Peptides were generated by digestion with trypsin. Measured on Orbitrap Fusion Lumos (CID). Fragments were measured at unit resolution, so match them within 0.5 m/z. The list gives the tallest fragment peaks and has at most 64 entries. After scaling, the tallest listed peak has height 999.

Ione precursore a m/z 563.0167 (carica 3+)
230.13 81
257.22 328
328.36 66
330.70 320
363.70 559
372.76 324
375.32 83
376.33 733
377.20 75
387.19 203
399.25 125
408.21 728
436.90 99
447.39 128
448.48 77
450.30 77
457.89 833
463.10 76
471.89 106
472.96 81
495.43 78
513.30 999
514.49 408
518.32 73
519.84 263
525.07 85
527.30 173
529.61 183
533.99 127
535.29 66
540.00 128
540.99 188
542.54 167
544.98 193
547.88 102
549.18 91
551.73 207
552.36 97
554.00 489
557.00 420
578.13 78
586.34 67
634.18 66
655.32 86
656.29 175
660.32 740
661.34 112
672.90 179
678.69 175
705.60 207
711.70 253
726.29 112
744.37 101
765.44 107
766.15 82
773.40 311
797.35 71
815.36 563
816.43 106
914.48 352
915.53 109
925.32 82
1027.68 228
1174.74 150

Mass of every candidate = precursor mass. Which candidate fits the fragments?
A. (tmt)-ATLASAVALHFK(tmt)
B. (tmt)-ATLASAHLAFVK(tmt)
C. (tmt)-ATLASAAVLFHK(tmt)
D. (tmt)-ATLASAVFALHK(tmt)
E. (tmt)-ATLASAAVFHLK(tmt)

Candidate C. How many b and y ions match? 12 for A, 6 for B, 17 for C, 9 for D and 11 for E.

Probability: 0.99
Annotation: 376.33: y(1) | 513.30: y(2) | 257.22: y(2)²⁺ | 660.32: y(3) | 330.70: y(3)²⁺ | 773.40: y(4) | 387.19: y(4)²⁺ | 436.90: y(5)²⁺ | 551.73: y(8)²⁺ | 586.34: b(4) | 744.37: b(6) | 372.76: b(6)²⁺ | 815.36: b(7) | 408.21: b(7)²⁺ | 914.48: b(8) | 457.89: b(8)²⁺ | 1027.68: b(9) | 1174.74: b(10) | 656.29: b(11)²⁺ | 655.32: b(5)-H2O | 363.70: b(6)-H2O²⁺ | 797.35: b(7)-H2O | 399.25: b(7)-H2O²⁺ | 557.00: prec-H2O³⁺ | 377.20: y(1) 13C | 661.34: y(3) 13C | 816.43: b(7) 13C | 915.53: b(8) 13C